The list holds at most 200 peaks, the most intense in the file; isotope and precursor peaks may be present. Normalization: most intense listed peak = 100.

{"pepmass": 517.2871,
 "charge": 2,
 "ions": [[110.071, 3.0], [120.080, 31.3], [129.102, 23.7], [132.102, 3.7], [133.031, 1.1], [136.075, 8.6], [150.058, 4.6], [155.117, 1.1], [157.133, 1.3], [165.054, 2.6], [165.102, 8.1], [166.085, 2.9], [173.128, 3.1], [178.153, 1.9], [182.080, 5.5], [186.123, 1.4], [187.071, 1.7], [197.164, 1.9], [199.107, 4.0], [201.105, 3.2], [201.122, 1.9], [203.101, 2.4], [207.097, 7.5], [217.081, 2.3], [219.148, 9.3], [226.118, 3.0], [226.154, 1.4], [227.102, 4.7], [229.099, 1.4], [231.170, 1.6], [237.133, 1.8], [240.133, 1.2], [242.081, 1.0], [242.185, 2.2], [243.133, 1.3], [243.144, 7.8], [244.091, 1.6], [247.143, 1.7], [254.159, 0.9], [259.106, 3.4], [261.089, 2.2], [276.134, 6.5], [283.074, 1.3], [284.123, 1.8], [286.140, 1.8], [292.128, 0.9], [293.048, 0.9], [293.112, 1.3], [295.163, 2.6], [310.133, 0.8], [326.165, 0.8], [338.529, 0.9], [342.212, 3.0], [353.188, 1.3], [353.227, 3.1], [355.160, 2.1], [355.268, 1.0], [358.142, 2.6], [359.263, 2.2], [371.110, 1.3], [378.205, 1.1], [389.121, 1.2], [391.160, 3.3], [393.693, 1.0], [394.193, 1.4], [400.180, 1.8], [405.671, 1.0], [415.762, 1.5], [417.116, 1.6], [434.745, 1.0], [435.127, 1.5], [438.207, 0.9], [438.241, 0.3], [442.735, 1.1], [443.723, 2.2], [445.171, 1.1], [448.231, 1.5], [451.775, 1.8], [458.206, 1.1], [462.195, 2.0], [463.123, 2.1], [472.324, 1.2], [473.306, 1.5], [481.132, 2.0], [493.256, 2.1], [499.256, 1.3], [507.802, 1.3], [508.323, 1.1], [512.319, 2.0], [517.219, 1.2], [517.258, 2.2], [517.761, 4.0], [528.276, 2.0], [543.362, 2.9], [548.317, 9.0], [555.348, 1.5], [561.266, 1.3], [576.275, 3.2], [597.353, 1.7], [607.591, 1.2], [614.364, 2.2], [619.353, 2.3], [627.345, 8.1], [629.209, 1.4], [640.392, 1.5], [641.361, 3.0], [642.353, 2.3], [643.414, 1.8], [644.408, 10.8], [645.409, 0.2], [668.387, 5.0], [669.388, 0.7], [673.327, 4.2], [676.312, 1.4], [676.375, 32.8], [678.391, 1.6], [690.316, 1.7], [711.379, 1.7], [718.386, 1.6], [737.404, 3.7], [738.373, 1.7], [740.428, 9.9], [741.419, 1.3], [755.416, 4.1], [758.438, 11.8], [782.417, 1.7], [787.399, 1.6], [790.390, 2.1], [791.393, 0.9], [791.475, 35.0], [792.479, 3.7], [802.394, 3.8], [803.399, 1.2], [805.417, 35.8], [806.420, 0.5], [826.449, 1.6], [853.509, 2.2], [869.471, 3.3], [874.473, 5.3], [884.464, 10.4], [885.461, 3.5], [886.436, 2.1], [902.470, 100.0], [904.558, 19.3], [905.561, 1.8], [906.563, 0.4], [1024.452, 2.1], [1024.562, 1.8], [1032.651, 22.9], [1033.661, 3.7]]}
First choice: FQDAVNKVL (prob. 99%)
PTMs: none
Elemental formula: C47H76N12O14
Monoisotopic mass: 1032.5604 Da
Error: -0.7 ppm
Explained intensity: 32%
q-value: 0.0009
Order taken from the database: F1-Q2
Peak labels: [(132.10, "y1"), (231.17, "y2"), (359.26, "y3"), (473.31, "y4"), (643.41, "y6"), (758.44, "y7"), (276.13, "b2"), (391.16, "b3"), (462.20, "b4"), (561.27, "b5"), (902.47, "b8"), (555.35, "y5-NH3"), (740.43, "y7-H2O"), (741.42, "y7-NH3"), (869.47, "y8-NH3"), (434.75, "y8-H2O++"), (259.11, "b2-NH3"), (445.17, "b4-NH3"), (393.69, "b7-NH3++"), (884.46, "b8-H2O"), (442.74, "b8-H2O++"), (874.47, "a8"), (286.14, "internal DAV"), (342.21, "internal VNK"), (400.18, "internal DAVN"), (120.08, "immonium F"), (885.46, "b8-H2O M+1")]

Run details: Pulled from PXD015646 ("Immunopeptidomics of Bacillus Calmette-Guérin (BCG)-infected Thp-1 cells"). Experimental condition: organism: Homo sapiens infected with Mycobacterium bovis BCG; strain: THP-1; material: macrophage-like cells (PMA-differentiated); treatment: infection with BCG-GFP; extract: HLA class I-bound peptides (W6/32 immunoprecipitation); fraction: pooled odd HPLC fractions. Was there a digestion step? No, the peptides were measured without protease treatment. Instrument for these spectra: Orbitrap Fusion Lumos.